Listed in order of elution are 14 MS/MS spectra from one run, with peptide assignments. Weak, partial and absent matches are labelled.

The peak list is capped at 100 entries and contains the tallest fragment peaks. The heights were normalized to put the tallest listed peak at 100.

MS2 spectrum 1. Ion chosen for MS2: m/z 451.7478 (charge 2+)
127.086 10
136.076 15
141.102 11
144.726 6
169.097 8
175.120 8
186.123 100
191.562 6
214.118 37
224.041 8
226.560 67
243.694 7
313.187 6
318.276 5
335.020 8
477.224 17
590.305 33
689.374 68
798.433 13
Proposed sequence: NVVLMNGR [99%]
Mods: none; Monoisotopic mass: 901.4804 Da; From protein: Purine nucleoside phosphorylase (SAMN02745226_00481, A0A1M7S540); Species: Fervidobacterium gondwanense; Observed mass: 901.481 Da
Annotation:
175.120  y1
186.123  a2
214.118  b2
313.187  b3
477.224  y4
590.305  y5
689.374  y6

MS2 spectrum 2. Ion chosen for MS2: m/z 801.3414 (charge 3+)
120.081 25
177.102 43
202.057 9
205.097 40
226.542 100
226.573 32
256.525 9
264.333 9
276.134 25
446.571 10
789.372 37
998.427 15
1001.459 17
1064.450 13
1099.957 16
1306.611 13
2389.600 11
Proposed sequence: GFAMNDDAHHFSAPDPEANGSSK [90%]
Mods: none; Monoisotopic mass: 2401.0029 Da; From protein: 3-oxoacyl-[acyl-carrier-protein] synthase 2 (SAMN02745226_00606, A0A1M7S6Z7); Species: Fervidobacterium gondwanense; Observed mass: 2401.002 Da
Annotation:
120.081  Imm-F
177.102  a2
205.097  b2
276.134  b3
789.372  y8
998.427  y19^2+
1001.459  y10
1306.611  y13

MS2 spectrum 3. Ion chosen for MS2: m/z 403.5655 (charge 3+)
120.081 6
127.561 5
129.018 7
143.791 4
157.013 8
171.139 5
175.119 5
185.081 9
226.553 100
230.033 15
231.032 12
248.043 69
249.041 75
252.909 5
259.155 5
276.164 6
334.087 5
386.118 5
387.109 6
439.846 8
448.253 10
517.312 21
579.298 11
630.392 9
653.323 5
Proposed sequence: KGYVMILQTR [99%]
Mods: none; Monoisotopic mass: 1207.6747 Da; From protein: Probable glycine dehydrogenase (decarboxylating) subunit 1 (gcvPA, A0A1M7SI17); Species: Fervidobacterium gondwanense; Observed mass: 1207.675 Da
Annotation:
175.119  y1
259.155  y4^2+
276.164  y2
448.253  b4
517.312  y4
579.298  b5
630.392  y5

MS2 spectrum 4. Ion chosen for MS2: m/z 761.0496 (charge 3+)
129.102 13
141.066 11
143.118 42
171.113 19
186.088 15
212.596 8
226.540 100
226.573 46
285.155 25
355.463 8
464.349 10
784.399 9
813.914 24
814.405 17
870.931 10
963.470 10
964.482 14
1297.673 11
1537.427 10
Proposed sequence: AVNAGQNPTMMDVYKDASLKK [90%]
Mods: none; Monoisotopic mass: 2280.1242 Da; From protein: Carbohydrate ABC transporter substrate-binding protein, CUT1 family (SAMN02745226_00049, A0A1M7RR52); Species: Fervidobacterium gondwanense; Observed mass: 2280.127 Da
Annotation:
129.102  y1-18
143.118  a2
171.113  b2
285.155  b3
813.914  y14^2+
870.931  y15^2+
963.470  y17^2+
1297.673  y11

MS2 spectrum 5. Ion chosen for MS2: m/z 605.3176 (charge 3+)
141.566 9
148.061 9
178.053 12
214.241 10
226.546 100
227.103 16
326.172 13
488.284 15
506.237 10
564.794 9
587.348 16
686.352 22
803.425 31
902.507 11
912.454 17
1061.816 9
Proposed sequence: KSEPMLPEVSEVDVVR [90%]
Mods: none; Monoisotopic mass: 1812.9292 Da; From protein: Probable glycine dehydrogenase (decarboxylating) subunit 2 (gcvPB, A0A1M7SHY2); Species: Fervidobacterium gondwanense; Observed mass: 1812.931 Da
Annotation:
326.172  internal PEV
488.284  y4
564.794  y10^2+
587.348  y5
686.352  b6
803.425  y7
902.507  y8
912.454  b8

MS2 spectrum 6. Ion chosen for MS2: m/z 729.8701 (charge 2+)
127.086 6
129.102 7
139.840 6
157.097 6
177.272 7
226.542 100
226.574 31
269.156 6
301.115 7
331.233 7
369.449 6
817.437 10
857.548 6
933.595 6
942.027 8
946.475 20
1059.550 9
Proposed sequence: VGENLEEDIEAIK [90%]
Mods: none; Monoisotopic mass: 1457.7250 Da; From protein: Dipeptide epimerase (SAMN02745226_00301, A0A1M7RXP0); Species: Fervidobacterium gondwanense; Observed mass: 1457.726 Da
Annotation:
129.102  a2
157.097  b2
301.115  internal GEN
331.233  y3
817.437  y7
946.475  y8
1059.550  y9

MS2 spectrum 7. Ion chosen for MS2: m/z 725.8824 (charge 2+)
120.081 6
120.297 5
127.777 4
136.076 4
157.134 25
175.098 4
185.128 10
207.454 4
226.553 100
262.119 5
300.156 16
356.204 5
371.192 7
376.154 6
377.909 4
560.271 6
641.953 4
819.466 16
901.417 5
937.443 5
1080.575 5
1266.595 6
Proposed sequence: AIDAFNPYDIAIK [90%]
Mods: none; Monoisotopic mass: 1449.7504 Da; From protein: Imidazolonepropionase (SAMN02745226_00719, A0A1M7SBW6); Species: Fervidobacterium gondwanense; Observed mass: 1449.750 Da
Annotation:
120.081  Imm-F
136.076  Imm-Y
157.134  a2
185.128  b2
300.156  b3
371.192  b4
376.154  internal PYD
560.271  internal PYDIA
819.466  y7
1080.575  y9

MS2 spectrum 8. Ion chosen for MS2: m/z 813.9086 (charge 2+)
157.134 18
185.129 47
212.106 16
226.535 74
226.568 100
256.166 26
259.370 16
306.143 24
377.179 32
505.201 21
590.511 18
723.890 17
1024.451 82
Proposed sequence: AIAYAIPYEDMLEK [60%]
Observed mass: 1625.803 Da
Annotation:
157.134  a2
185.129  b2
256.166  b3
306.143  internal AYA
1024.451  y8

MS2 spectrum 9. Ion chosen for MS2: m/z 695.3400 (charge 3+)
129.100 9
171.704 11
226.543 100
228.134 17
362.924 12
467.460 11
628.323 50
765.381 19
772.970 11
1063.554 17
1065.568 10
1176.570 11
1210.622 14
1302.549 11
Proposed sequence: INEDMASLFANLHPMQPR [90%]
Mods: none; Monoisotopic mass: 2082.9979 Da; From protein: Probable glycine dehydrogenase (decarboxylating) subunit 2 (gcvPB, A0A1M7SHY2); Species: Fervidobacterium gondwanense; Observed mass: 2082.998 Da
Annotation:
228.134  b2
628.323  y5
765.381  y6
1063.554  y9
1210.622  y10

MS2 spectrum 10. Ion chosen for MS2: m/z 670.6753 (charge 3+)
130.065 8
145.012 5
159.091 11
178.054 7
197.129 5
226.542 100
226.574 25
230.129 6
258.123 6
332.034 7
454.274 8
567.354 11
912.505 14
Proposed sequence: WAVENGAQEIDMVIHIGK [60%]
Observed mass: 2009.004 Da
Annotation:
159.091  Imm-W
230.129  a2
258.123  b2
454.274  y4
567.354  y5
912.505  y8

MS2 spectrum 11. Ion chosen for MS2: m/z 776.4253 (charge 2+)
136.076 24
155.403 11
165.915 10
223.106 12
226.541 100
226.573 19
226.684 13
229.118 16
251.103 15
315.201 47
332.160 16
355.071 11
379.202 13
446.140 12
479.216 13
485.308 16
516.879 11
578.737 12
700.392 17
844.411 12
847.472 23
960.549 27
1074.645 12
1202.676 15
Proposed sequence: YSVEILFSQGLPAK [99%]
Mods: none; Monoisotopic mass: 1550.8344 Da; From protein: Monosaccharide ABC transporter substrate-binding protein, CUT2 family (SAMN02745226_00333, A0A1M7RY77); Species: Fervidobacterium gondwanense; Observed mass: 1550.836 Da
Annotation:
136.076  Imm-Y
223.106  a2
229.118  internal VE
251.103  b2
315.201  y3
332.160  b3-18
479.216  b4
485.308  y5
700.392  y7
847.472  y8
960.549  y9
1202.676  y11

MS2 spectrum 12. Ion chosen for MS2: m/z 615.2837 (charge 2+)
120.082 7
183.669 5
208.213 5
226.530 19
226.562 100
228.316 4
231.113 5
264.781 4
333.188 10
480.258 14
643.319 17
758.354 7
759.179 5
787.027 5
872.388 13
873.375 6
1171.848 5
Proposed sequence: (pyro)-QFVNDYFTGR [99%]
Mods: cyclisation to pyroglutamate on the N-terminus; Monoisotopic mass: 1228.5513 Da; From protein: Uncharacterized protein (SAMN02745226_00382, A0A1M7S047); Species: Fervidobacterium gondwanense; Observed mass: 1228.553 Da
Annotation:
120.082  Imm-F
231.113  a2
333.188  y3
480.258  y4
643.319  y5
758.354  y6
872.388  y7

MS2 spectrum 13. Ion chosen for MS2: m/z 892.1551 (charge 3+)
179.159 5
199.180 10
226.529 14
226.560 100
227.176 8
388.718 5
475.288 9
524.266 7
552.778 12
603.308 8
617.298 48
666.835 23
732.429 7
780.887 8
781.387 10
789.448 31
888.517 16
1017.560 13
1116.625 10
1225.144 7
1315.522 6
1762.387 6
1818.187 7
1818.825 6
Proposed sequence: IIPPLITGHEMAGEVVEVGSAVTQVK [90%]
Mods: none; Monoisotopic mass: 2673.4411 Da; From protein: L-threonine 3-dehydrogenase (SAMN02745226_01148, A0A1M7SQS2); Species: Fervidobacterium gondwanense; Observed mass: 2673.443 Da
Annotation:
199.180  a2
227.176  b2
475.288  y4
732.429  y7
789.448  y8
888.517  y9
1017.560  y10
1116.625  y11

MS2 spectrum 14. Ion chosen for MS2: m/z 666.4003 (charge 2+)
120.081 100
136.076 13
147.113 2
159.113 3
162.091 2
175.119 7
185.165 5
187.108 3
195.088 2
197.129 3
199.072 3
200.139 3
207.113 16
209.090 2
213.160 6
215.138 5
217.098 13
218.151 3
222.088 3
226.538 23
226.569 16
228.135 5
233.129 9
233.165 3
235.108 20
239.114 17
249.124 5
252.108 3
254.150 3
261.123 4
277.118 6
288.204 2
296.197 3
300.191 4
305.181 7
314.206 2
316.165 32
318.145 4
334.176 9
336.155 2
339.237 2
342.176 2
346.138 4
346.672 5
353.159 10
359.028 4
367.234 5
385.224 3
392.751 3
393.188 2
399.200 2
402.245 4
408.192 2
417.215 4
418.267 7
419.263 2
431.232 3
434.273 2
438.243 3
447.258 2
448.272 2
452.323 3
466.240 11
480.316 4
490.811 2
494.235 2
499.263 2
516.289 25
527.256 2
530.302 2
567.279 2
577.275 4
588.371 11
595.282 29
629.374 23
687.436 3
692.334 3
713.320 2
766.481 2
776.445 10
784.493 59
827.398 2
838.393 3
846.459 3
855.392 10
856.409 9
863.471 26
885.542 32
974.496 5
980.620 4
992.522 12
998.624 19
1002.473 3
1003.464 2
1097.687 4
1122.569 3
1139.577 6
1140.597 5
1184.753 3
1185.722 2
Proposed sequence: FSVLTPVGLLSAK [99%]
Mods: none; Monoisotopic mass: 1330.7860 Da; From protein: Glucose-6-phosphate isomerase (pgi, A0A1M7T726); Species: Fervidobacterium gondwanense; Observed mass: 1330.786 Da
Annotation:
120.081  Imm-F
147.113  y1
159.113  internal SV-28
185.165  internal VL-28
187.108  internal SV
197.129  internal PV
200.139  y2-18
207.113  a2
213.160  internal VL
215.138  internal LT
217.098  b2-18
218.151  y2
235.108  b2
254.150  internal PVG
296.197  internal VLT-18
300.191  internal SVL
305.181  y3
314.206  internal VLT
316.165  b3-18
334.176  b3
367.234  internal PVGL
392.751  y8^2+
418.267  y4
419.263  a4
434.273  y9-18^2+
447.258  b4
480.316  internal PVGLL
490.811  y10-18^2+
530.302  b5-18
588.371  y6
687.436  y7
766.481  y8-18
784.493  y8
885.542  y9
980.620  y10-18
998.624  y10
1097.687  y11
Probable co-eluting peptide: THNLEPYFESFINNLR [z=3] - y1 175.119, b2 239.114, y2 288.204, b3 353.159, y3 402.245, b4 466.240, y4 516.289, b5 595.282, y5 629.374, b6 692.334, y6 776.445, y7 863.471, y8 992.522, b8 1002.473, y9 1139.577

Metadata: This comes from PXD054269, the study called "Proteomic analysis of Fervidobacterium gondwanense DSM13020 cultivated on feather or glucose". The sample under study is from Fervidobacterium gondwanense DSM 13020. Proteins extracted by bead-beating, short SDS-PAGE migration, single band excised, cysteine alkylation, trypsin digestion; peptides analysed on Orbitrap Exploris 480 in data-dependent mode; spectral counting quantification. Experimental condition: strain: DSM 13020; genome: CP126501. The peptides come from proteins digested with trypsin. Mass spectrometer: Orbitrap Exploris 480.